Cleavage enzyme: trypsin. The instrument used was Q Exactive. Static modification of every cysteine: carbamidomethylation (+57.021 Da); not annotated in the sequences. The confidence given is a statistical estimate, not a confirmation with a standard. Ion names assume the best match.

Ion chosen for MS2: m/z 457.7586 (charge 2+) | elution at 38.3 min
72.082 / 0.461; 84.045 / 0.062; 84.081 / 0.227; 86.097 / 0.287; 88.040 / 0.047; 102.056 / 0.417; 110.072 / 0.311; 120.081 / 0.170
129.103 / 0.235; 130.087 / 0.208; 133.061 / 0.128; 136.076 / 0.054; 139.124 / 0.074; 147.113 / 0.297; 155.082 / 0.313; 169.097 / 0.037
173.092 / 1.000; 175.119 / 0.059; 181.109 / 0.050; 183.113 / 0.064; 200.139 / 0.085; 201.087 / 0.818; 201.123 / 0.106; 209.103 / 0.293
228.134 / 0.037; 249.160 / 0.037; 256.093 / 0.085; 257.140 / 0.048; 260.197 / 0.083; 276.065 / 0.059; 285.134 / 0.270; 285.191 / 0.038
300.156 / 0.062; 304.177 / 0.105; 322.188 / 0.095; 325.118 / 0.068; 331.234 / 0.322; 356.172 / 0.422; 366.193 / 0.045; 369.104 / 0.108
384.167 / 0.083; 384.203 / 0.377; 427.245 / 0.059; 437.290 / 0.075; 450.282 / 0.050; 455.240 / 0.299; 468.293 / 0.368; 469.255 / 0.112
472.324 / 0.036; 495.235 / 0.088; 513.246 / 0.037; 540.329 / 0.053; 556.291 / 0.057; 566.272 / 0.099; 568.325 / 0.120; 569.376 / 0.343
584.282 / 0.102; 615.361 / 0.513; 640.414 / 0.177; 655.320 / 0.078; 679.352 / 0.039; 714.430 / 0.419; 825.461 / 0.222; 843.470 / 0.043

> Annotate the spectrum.
y1 147.11
y2 260.20
y3 331.23
y4 468.29
y5 615.36
y6 714.43
y7 843.47
b2 201.09
b3 300.16
b5 584.28
b6 655.32
y1-H2O 129.10
y1-NH3 130.09
y4-H2O 450.28
y7-H2O 825.46
b5-H2O 566.27
a2 173.09
a5 556.29
HA-CO internal 181.11
HA internal 209.10
FH-CO internal 257.14
FH internal 285.13
HAL internal 322.19
FHA internal 356.17
VFH internal 384.20
VFHA internal 455.24
FHAL internal 469.26
EVFH internal 513.25
V immonium 72.08
E-H2O immonium 84.05
K-NH3 immonium 84.08
L/I immonium 86.10
E immonium 102.06
H immonium 110.07
F immonium 120.08

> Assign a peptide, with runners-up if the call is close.
AEVFHALK
Confidence: secure

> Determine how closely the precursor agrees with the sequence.
The theoretical m/z is 457.7584, which gives an error of +0.5 ppm.